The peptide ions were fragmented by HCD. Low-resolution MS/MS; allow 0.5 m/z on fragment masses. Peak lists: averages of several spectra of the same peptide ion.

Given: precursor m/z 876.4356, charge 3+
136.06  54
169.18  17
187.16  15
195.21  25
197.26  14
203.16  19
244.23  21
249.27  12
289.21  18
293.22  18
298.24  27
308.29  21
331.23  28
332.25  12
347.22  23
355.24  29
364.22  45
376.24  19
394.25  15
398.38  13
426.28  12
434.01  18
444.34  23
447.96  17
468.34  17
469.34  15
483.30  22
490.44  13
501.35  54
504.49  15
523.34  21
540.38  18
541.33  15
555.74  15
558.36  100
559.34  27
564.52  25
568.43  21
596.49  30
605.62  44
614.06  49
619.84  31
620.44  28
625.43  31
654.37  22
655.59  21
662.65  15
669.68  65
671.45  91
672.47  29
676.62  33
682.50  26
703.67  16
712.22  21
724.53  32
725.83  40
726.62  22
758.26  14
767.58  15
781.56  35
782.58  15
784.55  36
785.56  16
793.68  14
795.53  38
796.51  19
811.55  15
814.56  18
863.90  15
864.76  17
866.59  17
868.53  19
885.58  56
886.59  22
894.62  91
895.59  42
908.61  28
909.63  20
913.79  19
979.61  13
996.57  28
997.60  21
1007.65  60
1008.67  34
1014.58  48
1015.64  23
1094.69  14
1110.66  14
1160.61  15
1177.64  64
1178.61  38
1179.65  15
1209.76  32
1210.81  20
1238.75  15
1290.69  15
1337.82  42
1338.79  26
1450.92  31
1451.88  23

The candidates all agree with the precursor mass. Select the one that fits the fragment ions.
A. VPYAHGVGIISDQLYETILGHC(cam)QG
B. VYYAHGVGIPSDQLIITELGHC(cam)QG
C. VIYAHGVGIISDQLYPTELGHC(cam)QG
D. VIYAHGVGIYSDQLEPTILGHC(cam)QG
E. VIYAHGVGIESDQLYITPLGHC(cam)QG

It is A, VPYAHGVGIISDQLYETILGHC(cam)QG. In terms of matched b and y ions, the counts are 26 for A, 11 for B, 8 for C, 9 for D and 5 for E.

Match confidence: 99%
Peak annotations: 136.06 imm(Y) | 169.18 a2 | 187.16 y2-17 | 197.26 b2 | 347.22 y3-17 | 364.22 y3 | 447.96 b9(2+) | 483.30 y4-18 | 501.35 y4 | 504.49 b10(2+) | 540.38 a5 or y5-18 | 558.36 y5 | 559.34 y5+i | 568.43 b5 | 596.49 b12-18(2+) | 605.62 b12(2+) | 625.43 b6 | 654.37 y6-17 | 669.68 b13(2+) | 671.45 y6 | 672.47 y6+i | 724.53 b7 | 725.83 b14(2+) | 767.58 y13(2+) or y7-17 | 781.56 b8 | 782.58 b8+i | 784.55 y7 | 785.56 y7+i | 866.59 a9 | 868.53 y8-17 | 885.58 y8 | 886.59 y8+i | 894.62 b9 | 895.59 b9+i | 913.79 b17-18(2+) | 996.57 y9-18 | 1007.65 b10 | 1008.67 b10+i | 1014.58 y9 | 1015.64 y9+i | 1094.69 b11 | 1160.61 y10-17 | 1177.64 y10 | 1178.61 y10+i | 1209.76 b12 | 1210.81 b12+i | 1290.69 y11 | 1337.82 b13 | 1338.79 b13+i | 1450.92 b14 | 1451.88 b14+i